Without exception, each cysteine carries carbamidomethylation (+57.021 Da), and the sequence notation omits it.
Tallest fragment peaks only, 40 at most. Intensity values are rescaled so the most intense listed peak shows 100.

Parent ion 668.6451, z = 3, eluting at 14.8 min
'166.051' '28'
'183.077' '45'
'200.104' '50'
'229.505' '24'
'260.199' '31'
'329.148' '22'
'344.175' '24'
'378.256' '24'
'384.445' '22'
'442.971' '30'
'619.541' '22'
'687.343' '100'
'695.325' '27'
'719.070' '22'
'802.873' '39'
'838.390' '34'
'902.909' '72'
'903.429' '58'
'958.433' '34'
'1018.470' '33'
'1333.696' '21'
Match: AQEASQGEGKDEAENAELK
Assignment confidence: strong
Calculated mass: 2002.9080 Da
Mass error: +2.7 ppm
Bond coverage: 7 of 18
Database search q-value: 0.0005
Neutral mass: 2002.913 Da
Residues whose order the peaks leave open: A1-Q2, S5-Q6, G7-K10, E12-E17, L18-K19
Explained peaks:
260.199  y2
903.429  y8
1018.470  y9
695.325  y13++
802.873  y15++
838.390  y16++
902.909  y17++
200.104  b2
329.148  b3
958.433  y18-NH3++
183.077  b2-NH3

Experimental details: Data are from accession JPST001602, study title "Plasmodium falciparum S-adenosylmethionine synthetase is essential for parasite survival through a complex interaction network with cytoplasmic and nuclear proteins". Conditions of this sample: organism: Plasmodium falciparum; strain: NF54; extract: streptavidin pull-down of biotinylated proteins; method: nanoLC-MS/MS Orbitrap Exploris 480 DDA positive mode. The peptides come from proteins digested with trypsin. Fragmentation by HCD.